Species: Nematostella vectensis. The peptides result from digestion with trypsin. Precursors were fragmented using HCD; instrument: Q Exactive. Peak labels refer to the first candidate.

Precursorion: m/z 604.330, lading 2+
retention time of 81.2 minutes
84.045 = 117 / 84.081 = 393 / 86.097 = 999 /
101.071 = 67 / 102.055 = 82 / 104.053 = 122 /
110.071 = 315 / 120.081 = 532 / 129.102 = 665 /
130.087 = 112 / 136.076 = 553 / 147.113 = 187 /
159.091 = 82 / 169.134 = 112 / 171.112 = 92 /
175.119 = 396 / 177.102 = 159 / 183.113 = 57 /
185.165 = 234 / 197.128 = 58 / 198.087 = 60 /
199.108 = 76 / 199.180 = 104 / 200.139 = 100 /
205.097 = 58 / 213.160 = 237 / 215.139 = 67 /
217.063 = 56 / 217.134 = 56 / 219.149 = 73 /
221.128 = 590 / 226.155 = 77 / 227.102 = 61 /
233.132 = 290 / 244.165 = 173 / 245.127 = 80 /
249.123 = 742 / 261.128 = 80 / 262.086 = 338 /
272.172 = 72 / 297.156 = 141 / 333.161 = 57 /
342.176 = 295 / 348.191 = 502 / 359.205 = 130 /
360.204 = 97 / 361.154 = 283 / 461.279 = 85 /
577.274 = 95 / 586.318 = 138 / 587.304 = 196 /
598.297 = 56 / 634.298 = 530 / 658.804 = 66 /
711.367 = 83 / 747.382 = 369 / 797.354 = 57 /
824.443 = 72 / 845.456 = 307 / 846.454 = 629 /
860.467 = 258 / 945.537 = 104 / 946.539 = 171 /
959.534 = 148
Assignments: 147.113 is y1 +K, 577.274 is y7, 634.298 is y8 +G, 747.382 is y9 +I, 860.467 is y10 +I, 959.534 is y11 +V, 249.123 is b2 +TF, 348.191 is b3 +V, 461.279 is b4 +I, 129.102 is y1-H2O, 130.087 is y1-NH3, 261.128 is y2-NH3, 221.128 is a2, 84.081 is K-NH3 immonium, 86.097 is L/I immonium, 104.053 is M immonium, 120.081 is F immonium
Top candidate: TFVIIGGGGAGMK (99%)
Mods: none
Formula: C54H90N14O15S
Calculated monoisotopic mass: 1206.6431 Da
Bond coverage: 6 of 12
From protein: Rieske domain-containing protein (NEMVEDRAFT_v1g86396, A7RMA2)
Position in protein: 131-143
Organism: Nematostella vectensis